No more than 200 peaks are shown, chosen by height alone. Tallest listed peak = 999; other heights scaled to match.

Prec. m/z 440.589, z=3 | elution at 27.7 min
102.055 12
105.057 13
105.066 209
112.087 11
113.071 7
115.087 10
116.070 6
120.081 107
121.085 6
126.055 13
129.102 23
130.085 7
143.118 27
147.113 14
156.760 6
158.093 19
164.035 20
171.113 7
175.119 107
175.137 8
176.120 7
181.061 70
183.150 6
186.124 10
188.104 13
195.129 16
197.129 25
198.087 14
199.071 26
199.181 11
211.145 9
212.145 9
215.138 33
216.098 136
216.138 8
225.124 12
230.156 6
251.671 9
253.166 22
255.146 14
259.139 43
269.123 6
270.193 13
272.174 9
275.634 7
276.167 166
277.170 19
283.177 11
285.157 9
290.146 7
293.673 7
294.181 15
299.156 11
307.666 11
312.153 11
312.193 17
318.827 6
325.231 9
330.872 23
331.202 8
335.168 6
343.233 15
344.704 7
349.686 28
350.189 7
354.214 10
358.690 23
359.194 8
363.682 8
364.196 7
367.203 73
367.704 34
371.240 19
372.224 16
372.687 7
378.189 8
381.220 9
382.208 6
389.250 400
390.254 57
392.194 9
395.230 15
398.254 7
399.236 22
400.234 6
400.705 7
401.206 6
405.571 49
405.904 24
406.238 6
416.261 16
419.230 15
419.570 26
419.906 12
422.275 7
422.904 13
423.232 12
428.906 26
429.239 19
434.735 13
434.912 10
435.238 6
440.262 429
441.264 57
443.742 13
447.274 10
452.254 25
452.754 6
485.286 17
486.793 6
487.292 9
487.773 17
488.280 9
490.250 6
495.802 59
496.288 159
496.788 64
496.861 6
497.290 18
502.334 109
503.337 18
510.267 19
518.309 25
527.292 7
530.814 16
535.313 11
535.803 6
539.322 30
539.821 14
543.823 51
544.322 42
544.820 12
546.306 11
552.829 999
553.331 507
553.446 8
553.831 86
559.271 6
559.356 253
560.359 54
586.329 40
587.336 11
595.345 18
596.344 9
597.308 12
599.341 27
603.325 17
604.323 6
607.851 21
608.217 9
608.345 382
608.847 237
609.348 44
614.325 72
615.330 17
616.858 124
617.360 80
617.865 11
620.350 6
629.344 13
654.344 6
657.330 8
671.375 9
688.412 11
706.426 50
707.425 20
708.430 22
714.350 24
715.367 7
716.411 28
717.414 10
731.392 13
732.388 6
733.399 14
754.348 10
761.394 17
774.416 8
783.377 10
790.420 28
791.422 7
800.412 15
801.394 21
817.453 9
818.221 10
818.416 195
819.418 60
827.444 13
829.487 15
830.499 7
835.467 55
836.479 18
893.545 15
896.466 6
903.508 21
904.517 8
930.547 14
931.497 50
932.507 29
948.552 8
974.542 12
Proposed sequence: SQLREFGLLTR (0.99)
Modifications: none
Chemical formula: C58H98N18O17
Share of listed intensity explained: 70%
Backbone bonds with an ion: 10 of 10
Source protein: Small ribosomal subunit protein uS9 (rpsI, B2URH5)
Residues: 97-107
Neutral mass: 1318.745 Da
Residues the ladder does not order: none
Assignments:
y1 +R 175.119
y2 +T 276.167
y3 +L 389.250
y3^2 195.129
y4 +L 502.334
y4^2 251.671
y5 +G 559.356
y6 +F 706.426
y7 +E 835.467
y8^2 +R 496.288
y9^2 +L 552.829
y10^2 +Q 616.858
b2 +SQ 216.098
b4 +LR 485.286
b5 +E 614.325
b5^2 307.666
b6 +F 761.394
b7 +G 818.416
b8 +L 931.497
y1-NH3 158.093
y2-NH3 259.139
y3-H2O 371.240
y3-NH3 372.224
y3-H2O^2 186.124
y6-H2O 688.412
y7-H2O 817.453
y8-NH3 974.542
y8-NH3^2 487.773
y9-H2O^2 543.823
y10-H2O^2 607.851
y10-NH3^2 608.345
b2-H2O 198.087
b2-NH3 199.071
b3-NH3 312.153
b5-NH3^2 299.156
b6-NH3^2 372.687
b7-H2O 800.412
b7-NH3 801.394
b7-H2O^2 400.705
a2 188.104
a5 586.329
a6 733.399
a7 790.420
a8 903.508
precursor-NH3^3 434.912
int(GL-CO) 143.118
int(GL) 171.113
int(LT-H2O) 197.129
int(LT) 215.138
int(LR) 270.193
int(QLR) 398.254
int(LRE) 399.236
int(QLRE) 527.292
int(LREF) 546.306
E immonium 102.055
R-NH3 immonium 112.087
F immonium 120.081
F immonium 13C 121.085
y1 13C 176.120
y2 13C 277.170
y3 13C 390.254
b7-H2O^2 13C 401.206
y8^2 13C 496.788
y8^2 13C2 497.290
y4 13C 503.337
y9-H2O^2 13C 544.322
y9-H2O^2 13C2 544.820
y9^2 13C 553.331
y9^2 13C2 553.831
y5 13C 560.359
a5 13C 587.336
y10-NH3^2 13C 608.847
y10-NH3^2 13C2 609.348
b5 13C 615.330
y10^2 13C 617.360
y10^2 13C2 617.865
y6 13C 707.425
a7 13C 791.422
b7 13C 819.418
a8 13C 904.517
b8 13C 932.507

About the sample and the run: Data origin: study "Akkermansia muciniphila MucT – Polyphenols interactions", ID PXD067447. Taxon: Akkermansia muciniphila ATCC BAA-835. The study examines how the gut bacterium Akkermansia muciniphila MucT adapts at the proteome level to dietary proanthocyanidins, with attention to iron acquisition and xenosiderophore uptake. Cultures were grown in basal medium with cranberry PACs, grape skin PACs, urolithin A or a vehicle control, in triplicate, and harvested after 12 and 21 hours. Sample details: strain: MucT (ATCC BAA-835); material: cells; medium: basal medium; treatment: vehicle control; time: 21 h. Digested with trypsin. Measured on Orbitrap Exploris 480 (HCD).